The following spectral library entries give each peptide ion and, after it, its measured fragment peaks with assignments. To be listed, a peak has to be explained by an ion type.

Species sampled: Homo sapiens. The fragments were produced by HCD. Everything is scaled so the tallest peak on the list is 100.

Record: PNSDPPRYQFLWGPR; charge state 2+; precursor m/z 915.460
120.081	1	imm. F
159.093	1	imm. W
175.120	1	y1
212.104	1	b2
255.147	2	y2-NH3
312.168	3	y3-NH3
329.194	2	y3
351.215	1	internal-PPR
414.164	2	b4
498.249	1	y4-NH3
603.316	1	y9-NH3²⁺
611.832	2	y9²⁺
660.354	1	y10²⁺
700.373	10	y11-NH3²⁺
708.885	100	y11²⁺
1066.547	6	y8
1302.675	2	y10-NH3
1399.726	3	y11-NH3
Probability: 99%